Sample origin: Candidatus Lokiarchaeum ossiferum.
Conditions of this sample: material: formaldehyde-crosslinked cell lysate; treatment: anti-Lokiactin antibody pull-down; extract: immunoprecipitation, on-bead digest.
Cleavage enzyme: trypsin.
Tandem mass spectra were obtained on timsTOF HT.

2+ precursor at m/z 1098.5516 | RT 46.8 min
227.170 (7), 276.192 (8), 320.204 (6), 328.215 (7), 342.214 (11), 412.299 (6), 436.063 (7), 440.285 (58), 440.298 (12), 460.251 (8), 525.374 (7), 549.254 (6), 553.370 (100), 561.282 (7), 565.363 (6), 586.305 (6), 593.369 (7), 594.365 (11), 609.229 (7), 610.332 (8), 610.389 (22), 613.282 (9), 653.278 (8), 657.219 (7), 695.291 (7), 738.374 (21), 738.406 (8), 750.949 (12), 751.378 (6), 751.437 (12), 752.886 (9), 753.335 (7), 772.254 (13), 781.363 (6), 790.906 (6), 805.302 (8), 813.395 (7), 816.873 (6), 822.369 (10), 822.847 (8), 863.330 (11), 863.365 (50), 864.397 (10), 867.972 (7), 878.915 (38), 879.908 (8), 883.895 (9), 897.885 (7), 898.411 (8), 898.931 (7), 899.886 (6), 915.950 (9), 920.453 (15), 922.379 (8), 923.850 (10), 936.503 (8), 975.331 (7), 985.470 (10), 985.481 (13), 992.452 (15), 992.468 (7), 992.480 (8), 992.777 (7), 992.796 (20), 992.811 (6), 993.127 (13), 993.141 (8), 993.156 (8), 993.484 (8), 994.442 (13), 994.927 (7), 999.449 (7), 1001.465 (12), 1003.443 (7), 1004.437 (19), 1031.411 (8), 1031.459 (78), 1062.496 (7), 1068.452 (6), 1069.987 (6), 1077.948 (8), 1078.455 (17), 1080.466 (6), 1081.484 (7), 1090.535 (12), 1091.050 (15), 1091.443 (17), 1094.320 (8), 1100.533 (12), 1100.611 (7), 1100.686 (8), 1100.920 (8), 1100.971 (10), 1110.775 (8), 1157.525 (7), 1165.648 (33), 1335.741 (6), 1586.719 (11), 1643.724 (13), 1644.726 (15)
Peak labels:
863.365  y8
1031.459  y10
1586.719  y15
1643.724  y16
822.369  y16++
878.915  y17++
985.470  y19++
440.285  b4
553.370  b5
610.389  b6
1165.648  b11
593.369  b6-NH3
525.374  a5
1644.726  y16 M+1
Leading candidate: IINVIGPETDIPAPDM[Oxidation]NTGGR
ID confidence: 75%
Alternative assignments: something unlisted (25%)
Observed mass: 2195.089 Da